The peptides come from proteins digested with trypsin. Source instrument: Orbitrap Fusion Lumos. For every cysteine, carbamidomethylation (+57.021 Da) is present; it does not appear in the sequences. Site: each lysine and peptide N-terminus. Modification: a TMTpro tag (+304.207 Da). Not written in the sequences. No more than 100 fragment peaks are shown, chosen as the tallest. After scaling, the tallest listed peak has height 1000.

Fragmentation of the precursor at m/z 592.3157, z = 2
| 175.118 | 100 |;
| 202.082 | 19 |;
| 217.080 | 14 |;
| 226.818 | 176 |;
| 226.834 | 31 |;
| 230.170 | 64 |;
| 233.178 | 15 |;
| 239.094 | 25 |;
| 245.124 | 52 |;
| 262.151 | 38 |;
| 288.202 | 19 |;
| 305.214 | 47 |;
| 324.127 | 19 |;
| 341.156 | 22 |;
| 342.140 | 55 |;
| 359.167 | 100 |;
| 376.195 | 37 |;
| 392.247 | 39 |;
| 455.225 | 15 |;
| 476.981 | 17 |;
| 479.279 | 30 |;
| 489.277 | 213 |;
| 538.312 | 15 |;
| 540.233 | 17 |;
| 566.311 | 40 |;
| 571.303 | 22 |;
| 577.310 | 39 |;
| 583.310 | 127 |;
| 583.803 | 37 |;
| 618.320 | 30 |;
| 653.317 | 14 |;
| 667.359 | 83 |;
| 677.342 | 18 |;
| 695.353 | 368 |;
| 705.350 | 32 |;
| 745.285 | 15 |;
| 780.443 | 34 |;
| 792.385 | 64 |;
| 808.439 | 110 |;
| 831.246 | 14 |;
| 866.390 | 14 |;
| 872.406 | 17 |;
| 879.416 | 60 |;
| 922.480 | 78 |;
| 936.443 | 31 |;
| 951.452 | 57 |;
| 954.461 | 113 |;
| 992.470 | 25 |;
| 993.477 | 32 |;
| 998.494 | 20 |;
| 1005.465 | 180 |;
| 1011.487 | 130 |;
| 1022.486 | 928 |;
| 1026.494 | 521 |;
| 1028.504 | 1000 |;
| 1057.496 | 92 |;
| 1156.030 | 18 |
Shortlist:
1. SSSEINSR (confidence 0.99)
Modifications: only the fixed ones
Mass error: +0.3 ppm
Intensity explained: 31%
Backbone bonds with an ion: 7 of 7
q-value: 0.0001
Order taken from the database: none
Peaks accounted for: y1 at 175.118, y2-NH3 at 245.124, y2 at 262.151, whole tag at 305.214, y3-NH3 at 359.167, y3 at 376.195, b1 at 392.247, b2 at 479.279, y4 at 489.277, a3 at 538.312, b3 at 566.311, precursor-H2O++ at 583.310, precursor-NH3++ at 583.803, y5 at 618.320, a4 at 667.359, b4-H2O at 677.342, b4 at 695.353, y6 at 705.350, a5 at 780.443, y7 at 792.385, b5 at 808.439, b6 at 922.480